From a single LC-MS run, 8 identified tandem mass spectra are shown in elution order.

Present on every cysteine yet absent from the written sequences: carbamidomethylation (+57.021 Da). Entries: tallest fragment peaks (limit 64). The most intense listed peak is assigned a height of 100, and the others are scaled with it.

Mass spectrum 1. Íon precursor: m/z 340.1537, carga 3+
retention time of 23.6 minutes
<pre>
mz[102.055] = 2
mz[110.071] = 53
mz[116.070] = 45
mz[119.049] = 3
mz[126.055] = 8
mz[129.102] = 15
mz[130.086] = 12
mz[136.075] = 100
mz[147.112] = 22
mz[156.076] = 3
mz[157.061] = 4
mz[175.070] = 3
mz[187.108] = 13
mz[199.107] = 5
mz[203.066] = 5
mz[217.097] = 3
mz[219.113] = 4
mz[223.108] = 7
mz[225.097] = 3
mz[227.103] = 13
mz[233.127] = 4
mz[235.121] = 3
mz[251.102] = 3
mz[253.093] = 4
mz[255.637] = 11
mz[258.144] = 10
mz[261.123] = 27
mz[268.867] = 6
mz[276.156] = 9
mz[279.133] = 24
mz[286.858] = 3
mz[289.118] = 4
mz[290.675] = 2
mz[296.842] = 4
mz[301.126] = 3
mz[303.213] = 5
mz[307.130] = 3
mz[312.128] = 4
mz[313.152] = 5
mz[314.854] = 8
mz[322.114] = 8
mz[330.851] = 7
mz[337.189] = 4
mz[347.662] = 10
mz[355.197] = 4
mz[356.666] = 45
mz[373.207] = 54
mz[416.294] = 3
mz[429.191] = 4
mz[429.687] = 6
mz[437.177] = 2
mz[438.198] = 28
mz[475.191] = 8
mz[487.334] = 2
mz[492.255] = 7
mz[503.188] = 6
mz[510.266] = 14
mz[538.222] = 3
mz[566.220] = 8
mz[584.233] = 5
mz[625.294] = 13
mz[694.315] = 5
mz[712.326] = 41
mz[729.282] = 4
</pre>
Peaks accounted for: 147.112: y1 +K, 276.156: y2 +E, 373.207: y3 +P, 187.108: y3^2, 510.266: y4 +H, 255.637: y4^2, 625.294: y5 +D, 313.152: y5^2, 712.326: y6 +S, 356.666: y6^2, 438.198: y7^2 +Y, 307.130: b2 +[Acetyl]-TY, 129.102: y1-H2O, 130.086: y1-NH3, 258.144: y2-H2O, 355.197: y3-H2O, 492.255: y4-H2O, 694.315: y6-H2O, 347.662: y6-H2O^2, 429.191: y7-H2O^2, 429.687: y7-NH3^2, 289.118: b2-H2O, 116.070: a1, 279.133: a2, 175.070: SD-CO internal, 199.107: PE-CO internal, 203.066: SD internal, 223.108: YS-CO internal, 225.097: DH-CO internal, 227.103: PE internal, 251.102: YS internal, 253.093: DH internal, 437.177: SDHP internal, 503.188: YSDH internal, 102.055: imm. E, 110.071: imm. H, 136.075: imm. Y
Possible identities:
1. [Acetyl]-TYSDHPEK: almost certain

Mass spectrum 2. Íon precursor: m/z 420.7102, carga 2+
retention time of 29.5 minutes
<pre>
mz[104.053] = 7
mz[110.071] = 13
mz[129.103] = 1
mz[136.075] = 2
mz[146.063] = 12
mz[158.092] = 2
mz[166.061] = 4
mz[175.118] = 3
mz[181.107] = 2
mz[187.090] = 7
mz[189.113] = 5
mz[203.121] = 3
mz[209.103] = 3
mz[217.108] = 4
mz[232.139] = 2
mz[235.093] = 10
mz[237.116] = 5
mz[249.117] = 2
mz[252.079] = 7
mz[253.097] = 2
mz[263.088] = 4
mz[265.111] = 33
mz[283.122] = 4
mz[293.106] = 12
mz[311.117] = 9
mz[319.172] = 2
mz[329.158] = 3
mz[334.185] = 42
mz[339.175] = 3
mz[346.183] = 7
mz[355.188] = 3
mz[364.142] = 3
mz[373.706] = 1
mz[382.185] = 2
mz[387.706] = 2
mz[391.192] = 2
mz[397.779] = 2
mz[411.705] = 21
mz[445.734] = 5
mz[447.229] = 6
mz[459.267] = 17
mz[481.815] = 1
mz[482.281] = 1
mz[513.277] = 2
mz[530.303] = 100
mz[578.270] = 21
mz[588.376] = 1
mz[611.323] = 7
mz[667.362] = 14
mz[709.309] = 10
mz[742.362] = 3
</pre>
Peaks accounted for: 175.118: y1 +R, 232.139: y2 +G, 346.183: y3 +N, 459.267: y4 +I, 530.303: y5 +A, 667.362: y6 +H, 334.185: y6^2, 311.117: b2 +[Acetyl]-MH, 158.092: y1-NH3, 329.158: y3-NH3, 513.277: y5-NH3, 293.106: b2-H2O, 364.142: b3-H2O, 146.063: a1, 283.122: a2, 411.705: precursor-H2O^2, 181.107: HA-CO internal, 209.103: HA internal, 104.053: imm. M, 110.071: imm. H
Possible identities:
1. [Acetyl]-MHAINGR: almost certain

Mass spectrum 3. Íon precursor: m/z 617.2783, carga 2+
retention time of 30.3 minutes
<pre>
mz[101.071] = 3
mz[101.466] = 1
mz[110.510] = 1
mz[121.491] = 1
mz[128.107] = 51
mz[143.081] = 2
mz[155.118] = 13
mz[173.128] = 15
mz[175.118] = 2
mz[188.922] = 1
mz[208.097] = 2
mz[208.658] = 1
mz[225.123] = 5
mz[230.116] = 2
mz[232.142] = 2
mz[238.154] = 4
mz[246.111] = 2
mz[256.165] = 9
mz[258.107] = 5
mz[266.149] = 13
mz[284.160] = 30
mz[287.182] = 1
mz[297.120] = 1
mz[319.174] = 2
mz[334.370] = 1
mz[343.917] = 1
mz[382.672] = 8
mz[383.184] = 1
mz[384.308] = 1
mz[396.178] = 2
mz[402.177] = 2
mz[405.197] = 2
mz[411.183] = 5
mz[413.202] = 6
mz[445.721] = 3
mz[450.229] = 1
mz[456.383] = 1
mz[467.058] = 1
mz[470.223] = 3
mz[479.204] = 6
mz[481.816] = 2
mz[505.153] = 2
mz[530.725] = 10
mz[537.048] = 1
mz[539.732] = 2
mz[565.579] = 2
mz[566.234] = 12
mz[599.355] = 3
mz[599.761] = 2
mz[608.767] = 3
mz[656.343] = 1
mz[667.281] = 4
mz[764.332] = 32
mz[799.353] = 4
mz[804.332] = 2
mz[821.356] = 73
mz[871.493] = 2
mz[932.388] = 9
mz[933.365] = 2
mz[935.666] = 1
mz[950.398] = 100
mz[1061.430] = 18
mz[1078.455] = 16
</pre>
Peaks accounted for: 175.118: y1 +R, 232.142: y2 +G, 319.174: y3 +S, 479.204: y4 +C, 566.234: y5 +S, 667.281: y6 +T, 764.332: y7 +P, 382.672: y7^2, 821.356: y8 +G, 411.183: y8^2, 950.398: y9 +E, 1078.455: y10 +Q, 539.732: y10^2, 284.160: b2 +[Acetyl]-LQ, 413.202: b3 +E, 470.223: b4 +G, 804.332: y8-NH3, 402.177: y8-H2O^2, 932.388: y9-H2O, 933.365: y9-NH3, 1061.430: y10-NH3, 530.725: y10-H2O^2, 266.149: b2-H2O, 396.178: b3-NH3, 128.107: a1, 256.165: a2, 608.767: precursor-NH3^2, 258.107: QE internal, 101.071: imm. Q
Possible identities:
1. [Acetyl]-LQEGPTSCSGR: almost certain

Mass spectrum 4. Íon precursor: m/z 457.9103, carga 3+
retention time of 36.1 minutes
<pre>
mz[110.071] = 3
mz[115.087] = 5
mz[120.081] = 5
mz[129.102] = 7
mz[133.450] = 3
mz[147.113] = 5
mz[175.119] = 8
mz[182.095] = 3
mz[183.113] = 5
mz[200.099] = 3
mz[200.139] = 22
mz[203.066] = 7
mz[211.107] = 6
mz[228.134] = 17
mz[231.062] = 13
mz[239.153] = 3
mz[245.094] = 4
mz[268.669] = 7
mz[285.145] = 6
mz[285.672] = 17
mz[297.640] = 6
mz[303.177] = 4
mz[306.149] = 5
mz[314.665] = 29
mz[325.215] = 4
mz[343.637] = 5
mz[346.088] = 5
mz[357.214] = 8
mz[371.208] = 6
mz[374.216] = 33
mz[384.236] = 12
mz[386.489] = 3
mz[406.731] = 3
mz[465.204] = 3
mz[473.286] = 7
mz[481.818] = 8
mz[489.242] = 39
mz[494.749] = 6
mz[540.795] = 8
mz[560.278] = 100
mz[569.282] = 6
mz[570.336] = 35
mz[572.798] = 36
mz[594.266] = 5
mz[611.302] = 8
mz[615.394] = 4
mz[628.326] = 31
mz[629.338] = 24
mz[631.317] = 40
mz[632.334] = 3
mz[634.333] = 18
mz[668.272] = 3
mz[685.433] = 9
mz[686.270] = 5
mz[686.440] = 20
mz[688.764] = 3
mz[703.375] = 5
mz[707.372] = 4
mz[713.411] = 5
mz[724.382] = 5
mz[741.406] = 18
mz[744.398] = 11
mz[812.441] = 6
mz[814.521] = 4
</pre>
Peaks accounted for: 175.119: y1 +R, 303.177: y2 +Q, 374.216: y3 +A, 489.242: y4 +D, 560.278: y5 +A, 631.317: y6 +A, 744.398: y7 +L, 494.749: y9^2 +PM[Oxidation], 572.798: y10^2 +R, 629.338: y11^2 +L, 228.134: b2 +NL, 384.236: b3 +R, 628.326: b5 +PM[Oxidation], 314.665: b5^2, 741.406: b6 +L, 371.208: b6^2, 812.441: b7 +A, 406.731: b7^2, 540.795: y10-CH4SO^2, 211.107: b2-NH3, 611.302: b5-NH3, 306.149: b5-NH3^2, 724.382: b6-NH3, 200.139: a2, 713.411: a6, 245.094: PM[Oxidation] internal
Possible identities:
1. NLRPM[Oxidation]LAADAQR: almost certain

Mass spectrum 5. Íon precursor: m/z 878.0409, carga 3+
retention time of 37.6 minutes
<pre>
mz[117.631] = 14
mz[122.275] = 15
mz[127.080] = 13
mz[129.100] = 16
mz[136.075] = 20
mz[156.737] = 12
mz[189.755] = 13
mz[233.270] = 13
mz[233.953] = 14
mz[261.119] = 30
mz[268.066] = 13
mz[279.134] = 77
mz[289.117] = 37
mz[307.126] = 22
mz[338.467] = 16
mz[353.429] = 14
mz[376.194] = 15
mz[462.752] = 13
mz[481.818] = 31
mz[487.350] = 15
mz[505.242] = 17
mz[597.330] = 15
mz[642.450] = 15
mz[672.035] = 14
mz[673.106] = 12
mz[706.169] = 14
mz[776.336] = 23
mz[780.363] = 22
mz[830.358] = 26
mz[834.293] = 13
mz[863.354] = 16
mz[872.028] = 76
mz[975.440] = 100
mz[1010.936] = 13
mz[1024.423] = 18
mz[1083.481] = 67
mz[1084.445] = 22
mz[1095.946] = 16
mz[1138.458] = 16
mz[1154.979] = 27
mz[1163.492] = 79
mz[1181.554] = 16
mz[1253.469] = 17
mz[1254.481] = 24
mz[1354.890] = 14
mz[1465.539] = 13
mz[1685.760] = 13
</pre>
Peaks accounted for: 376.194: y3 +SNR, 505.242: y4 +E, 780.363: y6 +FQ, 1024.423: y8 +ED, 1138.458: y9 +N, 975.440: y16^2, 1083.481: y18^2 +SE, 1163.492: y19^2 +C, 307.126: b2 +[Acetyl]-TY, 1154.979: y19-NH3^2, 289.117: b2-H2O, 279.134: a2, 872.028: precursor-H2O^3, 136.075: imm. Y
Possible identities:
1. [Acetyl]-TYCSEPEKVDKDNEDFQESNR: highly likely

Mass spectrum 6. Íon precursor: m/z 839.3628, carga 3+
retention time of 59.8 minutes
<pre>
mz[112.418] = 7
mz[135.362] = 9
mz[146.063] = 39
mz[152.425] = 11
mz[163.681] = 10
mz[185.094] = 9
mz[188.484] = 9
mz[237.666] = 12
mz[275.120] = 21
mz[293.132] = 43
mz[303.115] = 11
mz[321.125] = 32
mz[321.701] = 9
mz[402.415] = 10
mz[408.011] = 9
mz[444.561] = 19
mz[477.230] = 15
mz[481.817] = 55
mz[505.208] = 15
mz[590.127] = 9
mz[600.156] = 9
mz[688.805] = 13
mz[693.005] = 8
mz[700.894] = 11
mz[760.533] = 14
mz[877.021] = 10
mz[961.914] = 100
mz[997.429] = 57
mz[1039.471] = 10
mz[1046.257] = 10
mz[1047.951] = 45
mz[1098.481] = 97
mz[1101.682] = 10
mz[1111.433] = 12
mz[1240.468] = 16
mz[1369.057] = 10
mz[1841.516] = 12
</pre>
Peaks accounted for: 477.230: y4, 1111.433: y9, 1240.468: y10 +E, 961.914: y16^2, 997.429: y17^2 +A, 1047.951: y18^2 +T, 1098.481: y19^2 +T, 321.125: b2 +[Acetyl]-MF, 303.115: b2-H2O, 505.208: b4-H2O, 146.063: a1, 293.132: a2
Possible identities:
1. [Acetyl]-MFTTAPDQVDKEDEDFQESNK: highly likely

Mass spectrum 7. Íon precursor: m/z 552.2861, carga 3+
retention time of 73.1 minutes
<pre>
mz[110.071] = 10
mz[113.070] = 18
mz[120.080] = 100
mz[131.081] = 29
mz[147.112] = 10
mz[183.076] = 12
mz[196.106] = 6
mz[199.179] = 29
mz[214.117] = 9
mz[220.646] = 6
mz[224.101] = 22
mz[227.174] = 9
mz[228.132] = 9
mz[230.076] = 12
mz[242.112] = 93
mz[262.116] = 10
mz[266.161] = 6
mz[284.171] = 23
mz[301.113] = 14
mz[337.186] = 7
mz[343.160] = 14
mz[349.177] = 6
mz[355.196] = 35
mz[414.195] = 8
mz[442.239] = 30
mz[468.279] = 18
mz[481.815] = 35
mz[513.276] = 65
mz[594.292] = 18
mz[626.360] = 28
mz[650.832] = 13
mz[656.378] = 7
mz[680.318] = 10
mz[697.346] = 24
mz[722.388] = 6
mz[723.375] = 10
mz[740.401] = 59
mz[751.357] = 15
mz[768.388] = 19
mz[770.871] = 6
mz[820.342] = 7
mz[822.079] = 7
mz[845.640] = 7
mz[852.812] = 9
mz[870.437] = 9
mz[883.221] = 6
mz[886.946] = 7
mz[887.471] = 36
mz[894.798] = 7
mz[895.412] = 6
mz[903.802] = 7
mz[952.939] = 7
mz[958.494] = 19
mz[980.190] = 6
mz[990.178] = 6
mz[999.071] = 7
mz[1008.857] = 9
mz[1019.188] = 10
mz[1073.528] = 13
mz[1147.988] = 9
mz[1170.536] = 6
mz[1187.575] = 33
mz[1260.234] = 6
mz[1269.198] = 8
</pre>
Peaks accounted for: 147.112: y1 +K, 284.171: y2 +H, 442.239: y4 +SA, 513.276: y5 +A, 626.360: y6 +L, 740.401: y7 +N, 887.471: y8 +F, 1073.528: y10 +DA, 1187.575: y11 +N, 594.292: y11^2, 650.832: y12^2 +I, 242.112: b2 +[Acetyl]-AQ, 355.196: b3 +I, 468.279: b4 +I, 697.346: b6 +ND, 768.388: b7 +A, 266.161: y2-H2O, 722.388: y7-H2O, 723.375: y7-NH3, 870.437: y8-NH3, 1170.536: y11-NH3, 224.101: b2-H2O, 337.186: b3-H2O, 680.318: b6-NH3, 751.357: b7-NH3, 214.117: a2, 199.179: II-CO internal, 227.174: II internal, 228.132: IN internal, 230.076: ND internal, 262.116: FN internal, 301.113: NDA internal, 343.160: IND internal, 414.195: INDA internal, 110.071: imm. H, 120.080: imm. F
Possible identities:
1. [Acetyl]-AQIINDAFNLASAHK: almost certain

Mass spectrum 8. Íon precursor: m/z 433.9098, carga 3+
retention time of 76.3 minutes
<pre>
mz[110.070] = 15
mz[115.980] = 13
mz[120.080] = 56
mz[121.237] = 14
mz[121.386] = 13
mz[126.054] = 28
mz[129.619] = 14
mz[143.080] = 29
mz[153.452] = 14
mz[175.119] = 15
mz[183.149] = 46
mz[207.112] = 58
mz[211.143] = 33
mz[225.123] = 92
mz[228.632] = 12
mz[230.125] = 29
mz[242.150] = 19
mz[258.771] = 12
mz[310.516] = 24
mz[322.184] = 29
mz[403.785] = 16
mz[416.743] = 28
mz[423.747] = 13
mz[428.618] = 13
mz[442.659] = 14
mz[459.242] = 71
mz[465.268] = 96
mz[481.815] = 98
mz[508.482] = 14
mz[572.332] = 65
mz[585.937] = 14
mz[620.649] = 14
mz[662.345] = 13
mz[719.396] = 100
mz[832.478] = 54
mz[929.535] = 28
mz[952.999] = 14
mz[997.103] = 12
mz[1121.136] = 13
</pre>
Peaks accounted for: 175.119: y1 +R, 322.184: y2 +F, 459.242: y3 +H, 230.125: y3^2, 572.332: y4 +I, 719.396: y5 +F, 832.478: y6 +L, 416.743: y6^2, 929.535: y7 +P, 465.268: y7^2, 310.516: y7^3, 143.080: a1, 242.150: a2, 183.149: PL-CO internal, 211.143: PL internal, 110.070: imm. H, 120.080: imm. F
Possible identities:
1. [Acetyl]-QVTPLFIHFR: almost certain

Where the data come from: Taxonomy: Homo sapiens. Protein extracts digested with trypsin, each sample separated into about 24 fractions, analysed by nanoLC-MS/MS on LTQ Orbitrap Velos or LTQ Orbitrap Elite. Peptides were produced with trypsin as the protease. MS/MS fragmentation: HCD.